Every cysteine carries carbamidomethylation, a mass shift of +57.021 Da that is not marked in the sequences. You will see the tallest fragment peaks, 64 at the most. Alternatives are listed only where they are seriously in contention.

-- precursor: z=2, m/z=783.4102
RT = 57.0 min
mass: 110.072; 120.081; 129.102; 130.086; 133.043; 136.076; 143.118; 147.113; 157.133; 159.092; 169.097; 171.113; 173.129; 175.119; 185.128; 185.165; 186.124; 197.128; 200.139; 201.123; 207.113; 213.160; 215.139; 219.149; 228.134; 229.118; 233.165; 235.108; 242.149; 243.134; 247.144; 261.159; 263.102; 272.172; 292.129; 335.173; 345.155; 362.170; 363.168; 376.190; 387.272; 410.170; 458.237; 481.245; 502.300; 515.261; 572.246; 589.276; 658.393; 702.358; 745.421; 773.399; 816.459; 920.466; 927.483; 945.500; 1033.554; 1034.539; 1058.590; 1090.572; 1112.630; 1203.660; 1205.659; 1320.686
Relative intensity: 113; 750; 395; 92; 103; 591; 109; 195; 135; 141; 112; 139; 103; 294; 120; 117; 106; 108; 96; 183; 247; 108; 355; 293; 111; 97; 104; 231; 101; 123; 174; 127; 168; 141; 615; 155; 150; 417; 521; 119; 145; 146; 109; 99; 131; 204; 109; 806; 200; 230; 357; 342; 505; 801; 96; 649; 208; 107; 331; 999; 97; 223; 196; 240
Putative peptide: no reliable match

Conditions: Proteolytic enzyme: trypsin.